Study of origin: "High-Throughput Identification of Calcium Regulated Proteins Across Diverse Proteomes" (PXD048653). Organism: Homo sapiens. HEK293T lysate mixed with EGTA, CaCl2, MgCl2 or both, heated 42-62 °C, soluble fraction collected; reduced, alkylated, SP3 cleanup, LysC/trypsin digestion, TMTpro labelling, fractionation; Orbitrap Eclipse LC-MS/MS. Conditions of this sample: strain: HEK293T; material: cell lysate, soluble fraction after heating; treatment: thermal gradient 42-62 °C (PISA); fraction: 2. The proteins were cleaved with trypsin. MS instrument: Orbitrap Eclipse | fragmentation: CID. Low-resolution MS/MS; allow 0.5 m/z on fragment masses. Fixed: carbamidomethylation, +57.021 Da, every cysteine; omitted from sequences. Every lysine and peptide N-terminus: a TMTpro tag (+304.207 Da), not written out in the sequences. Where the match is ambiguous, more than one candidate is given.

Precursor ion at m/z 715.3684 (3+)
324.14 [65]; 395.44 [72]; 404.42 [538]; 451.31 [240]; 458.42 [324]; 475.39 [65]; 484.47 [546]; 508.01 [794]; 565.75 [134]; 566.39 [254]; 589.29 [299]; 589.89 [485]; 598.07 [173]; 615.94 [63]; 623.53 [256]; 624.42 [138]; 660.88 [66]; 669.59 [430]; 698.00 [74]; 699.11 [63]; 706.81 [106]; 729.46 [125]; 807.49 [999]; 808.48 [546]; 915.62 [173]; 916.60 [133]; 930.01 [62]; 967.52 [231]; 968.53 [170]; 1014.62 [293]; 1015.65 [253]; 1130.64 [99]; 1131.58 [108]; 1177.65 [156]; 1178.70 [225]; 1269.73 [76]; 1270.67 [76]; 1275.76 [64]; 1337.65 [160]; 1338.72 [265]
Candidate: AQGPAGEVYCPSGDK
Reliability: 99%
Mass error: -1.5 ppm
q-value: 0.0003
Precursor neutral mass: 2143.083 Da
Fragment annotation:
ion	m/z
y5^2	404.42
y1	451.31
b7^2	458.42
y6^2	484.47
b8^2	508.01
y7^2	565.75
y2	566.39
b9^2	589.29
y3	623.53
y3 isotope	624.42
b10^2	669.59
b5	729.46
y5	807.49
y5 isotope	808.48
b7	915.62
y6	967.52
y6 isotope	968.53
b8	1014.62
y7	1130.64
b9	1177.65
b10	1337.65